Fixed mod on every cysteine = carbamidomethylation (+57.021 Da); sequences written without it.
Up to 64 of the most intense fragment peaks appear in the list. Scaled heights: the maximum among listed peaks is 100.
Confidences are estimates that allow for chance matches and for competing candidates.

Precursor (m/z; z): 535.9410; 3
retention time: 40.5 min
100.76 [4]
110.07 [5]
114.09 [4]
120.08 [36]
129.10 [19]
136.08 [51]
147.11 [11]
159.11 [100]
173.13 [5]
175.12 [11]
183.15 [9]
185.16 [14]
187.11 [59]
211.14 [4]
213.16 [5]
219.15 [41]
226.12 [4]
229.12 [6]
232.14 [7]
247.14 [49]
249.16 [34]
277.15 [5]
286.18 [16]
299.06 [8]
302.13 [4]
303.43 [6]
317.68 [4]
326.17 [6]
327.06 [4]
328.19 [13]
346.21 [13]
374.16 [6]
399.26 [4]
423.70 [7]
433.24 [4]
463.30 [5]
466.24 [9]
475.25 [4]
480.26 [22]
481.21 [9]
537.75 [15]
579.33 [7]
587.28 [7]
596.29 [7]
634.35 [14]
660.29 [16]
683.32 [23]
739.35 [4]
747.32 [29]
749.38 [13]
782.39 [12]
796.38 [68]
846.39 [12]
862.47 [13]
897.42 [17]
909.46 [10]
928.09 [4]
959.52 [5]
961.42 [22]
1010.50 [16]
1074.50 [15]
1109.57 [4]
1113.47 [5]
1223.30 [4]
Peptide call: SVVFVIDVSGSM[Oxidation]HGR
Certainty: 99%
Modified residues: oxidation on M12
Error: +1.9 ppm
Bonds covered: 11 of 14
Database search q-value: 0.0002
Measured neutral mass: 1604.801 Da
Peak annotations:
imm(H): 110.07
imm(F): 120.08
a2+: 159.11
y1+: 175.12
b2+: 187.11
y2+: 232.14
b3+: 286.18
y5++: 302.13
int(VID): 328.19
int(VVF): 346.21
y7++: 374.16
y8++: 423.70
b4+: 433.24
int(FVID): 475.25
y9++: 481.21
y10++: 537.75
y11++: 587.28
y6-CH4SO+: 596.29
y6+: 660.29
y7-CH4SO+: 683.32
y7+: 747.32
y8-CH4SO+: 782.39
y8+: 846.39
y9-CH4SO+: 897.42
y9+: 961.42
y10-CH4SO+: 1010.50
y10+: 1074.50
y11-CH4SO+: 1109.57

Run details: For digestion, trypsin was used. Spectra were acquired on Q Exactive HF-X.